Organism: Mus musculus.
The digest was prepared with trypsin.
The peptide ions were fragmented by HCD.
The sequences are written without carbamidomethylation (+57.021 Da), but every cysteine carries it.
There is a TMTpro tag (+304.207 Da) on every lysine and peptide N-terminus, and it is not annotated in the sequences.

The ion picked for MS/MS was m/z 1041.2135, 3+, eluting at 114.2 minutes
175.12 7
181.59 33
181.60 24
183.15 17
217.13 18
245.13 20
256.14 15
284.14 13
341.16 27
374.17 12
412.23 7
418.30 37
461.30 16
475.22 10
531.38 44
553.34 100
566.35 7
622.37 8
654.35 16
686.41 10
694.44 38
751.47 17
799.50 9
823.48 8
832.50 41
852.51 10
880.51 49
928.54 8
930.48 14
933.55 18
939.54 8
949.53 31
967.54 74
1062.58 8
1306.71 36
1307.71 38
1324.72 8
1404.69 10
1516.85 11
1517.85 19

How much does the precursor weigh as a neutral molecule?
The value is 3120.619 Da, the product of (m/z − 1.00728) and 3.

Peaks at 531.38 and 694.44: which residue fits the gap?
Taking the difference yields 163.06, in agreement with tyrosine (Y), residue mass 163.06.

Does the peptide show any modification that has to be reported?
Yes, this peptide carries phosphorylation on S20.

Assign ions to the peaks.
175.12: y1+ +R | 553.34: y5+ | 930.48: y8+ +PLS[Phospho] | 1404.69: y12+ | 418.30: b1+ +L | 531.38: b2+ +L | 694.44: b3+ +Y | 751.47: b4+ +G | 880.51: b5+ +E | 967.54: b6+ +S | 622.37: y6-H3PO4+ | 832.50: y8-H3PO4+ | 933.55: y9-H3PO4+ | 1062.58: y10-H3PO4+ | 1306.71: y12-H3PO4+ | 1516.85: y14-H3PO4+ | 949.53: b6-H2O+ | 852.51: a5+ | 939.54: a6+ | 217.13: int PF-CO | 245.13: int PF | 256.14: int PW-CO | 284.14: int PW | 341.16: int PWG | 374.17: int PFE | 475.22: int PFET | 1307.71: y12-H3PO4+ isotope | 1517.85: y14-H3PO4+ isotope

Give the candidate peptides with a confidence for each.
LLYGESPWGVTPIPFETPLS[Phospho]PPIAR
Confidence: 99%
Probably mixed in: GVPQIEVTFDIDANGILNVSAVDK (3+, m/z 1041.58): 461.30: b2+ | 566.35: y2+ | 686.41: b4+ | 799.50: b5+ | 823.48: y5+ | 928.54: b6+